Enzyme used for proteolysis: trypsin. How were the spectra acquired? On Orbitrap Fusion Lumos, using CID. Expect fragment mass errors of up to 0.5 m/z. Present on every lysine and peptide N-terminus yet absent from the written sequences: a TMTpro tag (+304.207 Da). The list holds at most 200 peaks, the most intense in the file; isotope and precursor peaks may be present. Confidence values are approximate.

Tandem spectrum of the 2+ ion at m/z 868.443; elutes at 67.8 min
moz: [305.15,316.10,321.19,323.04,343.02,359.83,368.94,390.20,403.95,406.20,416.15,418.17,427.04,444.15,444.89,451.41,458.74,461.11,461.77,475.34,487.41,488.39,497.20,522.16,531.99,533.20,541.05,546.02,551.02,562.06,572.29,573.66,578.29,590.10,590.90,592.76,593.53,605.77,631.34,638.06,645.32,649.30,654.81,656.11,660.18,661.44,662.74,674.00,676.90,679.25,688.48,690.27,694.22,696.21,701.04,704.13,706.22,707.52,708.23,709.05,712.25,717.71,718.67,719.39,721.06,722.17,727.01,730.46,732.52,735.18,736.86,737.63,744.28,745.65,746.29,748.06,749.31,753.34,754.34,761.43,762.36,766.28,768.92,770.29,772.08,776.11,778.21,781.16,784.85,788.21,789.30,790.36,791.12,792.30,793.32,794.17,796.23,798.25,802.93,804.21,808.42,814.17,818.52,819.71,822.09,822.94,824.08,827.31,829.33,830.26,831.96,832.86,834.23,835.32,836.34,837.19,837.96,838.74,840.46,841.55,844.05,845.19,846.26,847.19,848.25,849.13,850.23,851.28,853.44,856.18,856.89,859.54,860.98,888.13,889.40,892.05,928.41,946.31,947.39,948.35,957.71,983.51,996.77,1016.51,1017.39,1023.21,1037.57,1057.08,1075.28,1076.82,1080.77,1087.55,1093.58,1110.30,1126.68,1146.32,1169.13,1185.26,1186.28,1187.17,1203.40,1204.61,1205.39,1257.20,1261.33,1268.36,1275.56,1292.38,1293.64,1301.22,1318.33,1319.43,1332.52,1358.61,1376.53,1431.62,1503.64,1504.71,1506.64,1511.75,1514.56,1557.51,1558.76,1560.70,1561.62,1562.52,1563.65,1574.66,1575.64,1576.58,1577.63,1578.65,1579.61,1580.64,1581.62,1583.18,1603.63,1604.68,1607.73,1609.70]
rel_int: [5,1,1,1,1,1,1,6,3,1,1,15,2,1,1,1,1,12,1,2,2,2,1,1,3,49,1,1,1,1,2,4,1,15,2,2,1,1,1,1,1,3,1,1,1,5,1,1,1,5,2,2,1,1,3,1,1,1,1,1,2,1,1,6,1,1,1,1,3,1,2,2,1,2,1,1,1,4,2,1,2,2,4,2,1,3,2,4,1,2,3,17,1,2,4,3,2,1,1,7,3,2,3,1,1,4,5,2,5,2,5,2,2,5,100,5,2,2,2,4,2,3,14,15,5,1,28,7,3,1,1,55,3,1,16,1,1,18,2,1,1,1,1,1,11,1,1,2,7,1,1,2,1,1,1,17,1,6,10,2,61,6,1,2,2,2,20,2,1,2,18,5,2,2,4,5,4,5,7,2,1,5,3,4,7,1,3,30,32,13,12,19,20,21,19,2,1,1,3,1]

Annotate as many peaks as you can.
a1 390.20, b1 418.17, y4 461.11, b2 533.20, y5 590.10, y5 13C 590.90, a4 762.36, b4 790.36, y7-H2O 829.33, y7 847.19, y7 13C 848.25, precursor-H2O 2+ 859.54, b5 889.40, y8 946.31, y8 13C 947.39, b6 1017.39, y9 1075.28, b7 1146.32, y10 1203.40, b8 1275.56, y11 1318.33, y11 13C 1319.43, b9-H2O 1358.61, b9 1376.53, b10 1504.71, b11 1561.62, b11 13C 1562.52

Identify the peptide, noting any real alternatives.
LDQEVQEETQGR
Conf.: high
Also possible: n/a

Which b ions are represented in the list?
b1, b2, b4, b5, b6, b7, b8, b9, b10 and b11.